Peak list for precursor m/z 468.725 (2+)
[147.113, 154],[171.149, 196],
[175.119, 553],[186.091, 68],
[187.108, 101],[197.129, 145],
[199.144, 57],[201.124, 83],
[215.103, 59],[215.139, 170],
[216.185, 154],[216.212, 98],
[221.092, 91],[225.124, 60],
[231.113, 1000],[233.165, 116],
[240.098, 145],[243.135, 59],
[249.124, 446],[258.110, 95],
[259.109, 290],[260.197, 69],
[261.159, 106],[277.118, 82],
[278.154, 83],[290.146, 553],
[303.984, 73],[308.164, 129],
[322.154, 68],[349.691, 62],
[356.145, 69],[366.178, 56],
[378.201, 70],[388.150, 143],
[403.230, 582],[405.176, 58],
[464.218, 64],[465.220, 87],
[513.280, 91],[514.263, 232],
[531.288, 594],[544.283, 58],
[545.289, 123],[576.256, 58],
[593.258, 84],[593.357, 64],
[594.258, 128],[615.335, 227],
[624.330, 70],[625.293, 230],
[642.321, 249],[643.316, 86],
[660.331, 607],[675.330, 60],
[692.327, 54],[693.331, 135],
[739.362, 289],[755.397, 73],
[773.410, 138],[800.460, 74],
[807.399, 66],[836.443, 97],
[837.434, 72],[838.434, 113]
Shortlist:
1. EFEQIDR	confident
Calculated mass: 935.4349 Da
Matched intensity: 46%
Taxon: Bos taurus
Observed mass: 935.435 Da
Order taken from the database: none
Assignments: y1 = 175.119 | internal EQ-18 = 240.098 | a2 = 249.124 | internal EQ = 258.110 | b2-18 = 259.109 | b2 = 277.118 | y2 = 290.146 | y5-17^2 = 322.154 | b3-18 = 388.150 | y3 = 403.230 | internal FEQ = 405.176 | y4-18 = 513.280 | y4-17 = 514.263 | y4 = 531.288 | y5-18 = 642.321 | y5 = 660.331 | y6 = 807.399

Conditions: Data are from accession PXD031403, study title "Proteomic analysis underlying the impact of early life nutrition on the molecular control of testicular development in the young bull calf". Organism: Bos taurus. The sample: material: testes parenchyma. The protein sample was treated with trypsin for digestion. Spectra from Q Exactive, fragmentation method HCD.